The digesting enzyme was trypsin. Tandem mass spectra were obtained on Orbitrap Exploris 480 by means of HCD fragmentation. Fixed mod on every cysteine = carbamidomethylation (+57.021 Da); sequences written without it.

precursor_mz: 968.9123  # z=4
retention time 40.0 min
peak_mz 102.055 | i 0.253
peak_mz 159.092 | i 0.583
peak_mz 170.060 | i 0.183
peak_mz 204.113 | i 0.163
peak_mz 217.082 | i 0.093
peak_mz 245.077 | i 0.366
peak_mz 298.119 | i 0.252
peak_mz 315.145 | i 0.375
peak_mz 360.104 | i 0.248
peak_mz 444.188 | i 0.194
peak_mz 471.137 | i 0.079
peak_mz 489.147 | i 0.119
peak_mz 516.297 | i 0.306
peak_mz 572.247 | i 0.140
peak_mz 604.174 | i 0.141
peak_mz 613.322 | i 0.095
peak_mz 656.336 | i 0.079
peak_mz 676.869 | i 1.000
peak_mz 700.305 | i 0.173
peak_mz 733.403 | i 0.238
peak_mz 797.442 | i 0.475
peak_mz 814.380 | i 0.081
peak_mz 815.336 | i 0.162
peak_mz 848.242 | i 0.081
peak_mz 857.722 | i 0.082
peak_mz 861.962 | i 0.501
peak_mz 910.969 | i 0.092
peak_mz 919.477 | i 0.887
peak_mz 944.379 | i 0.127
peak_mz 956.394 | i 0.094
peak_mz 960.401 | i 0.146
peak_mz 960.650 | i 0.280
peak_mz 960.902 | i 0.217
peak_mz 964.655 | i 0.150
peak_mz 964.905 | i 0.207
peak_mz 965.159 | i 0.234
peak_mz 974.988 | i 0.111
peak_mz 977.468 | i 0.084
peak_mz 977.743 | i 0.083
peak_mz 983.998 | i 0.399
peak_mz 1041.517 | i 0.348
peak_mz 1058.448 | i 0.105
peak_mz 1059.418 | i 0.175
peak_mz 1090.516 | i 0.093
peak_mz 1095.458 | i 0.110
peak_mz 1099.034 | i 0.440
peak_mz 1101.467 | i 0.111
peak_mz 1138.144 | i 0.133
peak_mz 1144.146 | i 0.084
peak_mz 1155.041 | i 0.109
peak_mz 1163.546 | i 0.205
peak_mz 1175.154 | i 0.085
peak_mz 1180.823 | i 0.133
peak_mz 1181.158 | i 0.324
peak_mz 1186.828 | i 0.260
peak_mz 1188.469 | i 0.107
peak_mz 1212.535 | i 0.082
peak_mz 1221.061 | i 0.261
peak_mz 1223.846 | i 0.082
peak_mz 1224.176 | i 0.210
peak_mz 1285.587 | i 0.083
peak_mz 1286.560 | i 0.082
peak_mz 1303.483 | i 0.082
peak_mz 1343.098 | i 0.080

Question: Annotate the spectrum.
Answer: y9++ 516.30, y12++ 676.87, y13++ 733.40, y14++ 797.44, y15++ 861.96, y16++ 919.48, y16+++ 613.32, y17++ 984.00, y17+++ 656.34, y18++ 1041.52, y19++ 1099.03, y20++ 1163.55, y21++ 1221.06, y21+++ 814.38, y22++ 1285.59, y23++ 1343.10, y27+++ 1058.45, y30+++ 1186.83, b2 315.15, b3 444.19, b4 572.25, b5 700.31, b6 815.34, b7 944.38, b8 1059.42, b10 1303.48, b30+++ 1223.85, y16-NH3++ 910.97, y17-H2O++ 974.99, y19-NH3++ 1090.52, y20-NH3++ 1155.04, y21-NH3++ 1212.54, b2-NH3 298.12, prec-NH3++++ 964.66, internal DE-CO 217.08, internal DE 245.08, internal DED 360.10, internal DEDE 489.15, Imm-E 102.06, Imm-W 159.09, prec-NH3++++ M+1 964.91, prec-NH3++++ M+2 965.16, b30+++ M+1 1224.18

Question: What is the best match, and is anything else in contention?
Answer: WQEQQDEDEDEDEDDEDEQIPSHPPRRPSHGK [confident]